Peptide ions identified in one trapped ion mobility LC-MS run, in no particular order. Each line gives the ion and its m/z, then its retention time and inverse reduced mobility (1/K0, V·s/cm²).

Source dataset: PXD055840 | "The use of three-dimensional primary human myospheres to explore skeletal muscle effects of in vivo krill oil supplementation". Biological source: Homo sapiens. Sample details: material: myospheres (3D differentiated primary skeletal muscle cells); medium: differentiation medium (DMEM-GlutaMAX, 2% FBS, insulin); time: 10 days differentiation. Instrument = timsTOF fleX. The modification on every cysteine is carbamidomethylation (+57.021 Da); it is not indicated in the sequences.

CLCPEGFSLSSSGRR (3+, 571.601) RT 22.1 min; 1/K0 = 0.861
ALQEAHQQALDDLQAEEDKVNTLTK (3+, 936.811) RT 28.3 min; 1/K0 = 1.066
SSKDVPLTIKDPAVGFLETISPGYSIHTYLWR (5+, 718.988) RT 39.7 min; 1/K0 = 0.995
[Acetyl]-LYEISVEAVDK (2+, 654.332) RT 25.0 min; 1/K0 = 0.919
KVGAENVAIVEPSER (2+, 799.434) RT 16.7 min; 1/K0 = 1.006
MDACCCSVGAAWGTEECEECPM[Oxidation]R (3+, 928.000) RT 23.7 min; 1/K0 = 1.020
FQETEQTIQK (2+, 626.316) RT 11.3 min; 1/K0 = 0.888
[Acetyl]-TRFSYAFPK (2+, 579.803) RT 28.1 min; 1/K0 = 0.887
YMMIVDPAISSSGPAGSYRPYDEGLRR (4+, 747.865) RT 30.4 min; 1/K0 = 0.963
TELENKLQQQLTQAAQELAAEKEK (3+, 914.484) RT 35.2 min; 1/K0 = 1.100
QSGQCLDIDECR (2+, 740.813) RT 15.9 min; 1/K0 = 0.948
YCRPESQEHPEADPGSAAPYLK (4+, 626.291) RT 16.5 min; 1/K0 = 0.907
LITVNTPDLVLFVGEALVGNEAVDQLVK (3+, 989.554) RT 42.1 min; 1/K0 = 1.199
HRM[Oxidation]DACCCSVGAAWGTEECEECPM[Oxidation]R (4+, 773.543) RT 16.8 min; 1/K0 = 0.956
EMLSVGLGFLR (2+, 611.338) RT 38.2 min; 1/K0 = 0.898
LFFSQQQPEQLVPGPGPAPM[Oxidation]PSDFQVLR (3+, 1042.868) RT 39.0 min; 1/K0 = 1.007
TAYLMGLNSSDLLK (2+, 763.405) RT 34.9 min; 1/K0 = 1.022